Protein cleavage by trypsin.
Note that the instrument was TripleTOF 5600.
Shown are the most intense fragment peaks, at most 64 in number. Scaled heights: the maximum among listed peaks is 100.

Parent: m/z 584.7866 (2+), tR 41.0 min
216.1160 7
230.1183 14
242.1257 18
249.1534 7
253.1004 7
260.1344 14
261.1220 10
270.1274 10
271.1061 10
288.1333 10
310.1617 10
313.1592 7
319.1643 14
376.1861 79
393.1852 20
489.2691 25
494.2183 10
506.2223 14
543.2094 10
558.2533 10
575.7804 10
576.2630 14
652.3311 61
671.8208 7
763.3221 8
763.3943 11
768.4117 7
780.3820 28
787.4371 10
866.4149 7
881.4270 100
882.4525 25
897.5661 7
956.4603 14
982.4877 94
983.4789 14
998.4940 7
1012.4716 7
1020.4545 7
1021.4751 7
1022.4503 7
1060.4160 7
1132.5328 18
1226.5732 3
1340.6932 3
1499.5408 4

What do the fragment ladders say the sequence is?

Precursor m/z 584.7866 at 2+ works out to 1167.559 Da neutral mass.

Beginning at water plus a proton (19.018), read the y ions from the C-terminus:
y 319.1643: +300.1465 = residues not identified by this step
y 376.1861: +57.0218 = G
y 489.2691: +113.0830 = L/I
y 652.3311: +163.0620 = Y
y 780.3820: +128.0509 = Q
y 881.4270: +101.0450 = T
y 982.4877: +101.0607 = T
Interval from the last y ion to the full peptide (MH+): 186.08 = W

Beginning at a proton (1.007), read the b ions from the N-terminus:
b2 288.1333: +287.1260 = possibly M + R, or T + W (order not shown)
b 1022.4503: +734.3170 = residues not identified by this step
Interval from the last b ion to the full peptide (MH+ less H2O): 128.11 = K

Across the two ladders, b 1022.4503 to the complement of y 319.1643: 172.04 = possibly D + G (order not shown)

Sequence with mass gaps: WTTQYLG<172.04>K. L = Leu or Ile.

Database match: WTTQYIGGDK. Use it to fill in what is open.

GD weighs 172.048, for the gap of 172.04.
The whole peptide comes to 1167.556 Da, against 1167.559 measured.

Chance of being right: 99%
Labelled peaks: 260.1344: a2, 270.1274: b2-18, 288.1333: b2, 319.1643: y3, 376.1861: y4, 489.2691: y5, 575.7804: p-18^2+, 576.2630: p-17^2+, 652.3311: y6, 780.3820: y7, 881.4270: y8, 982.4877: y9, 1022.4503: b9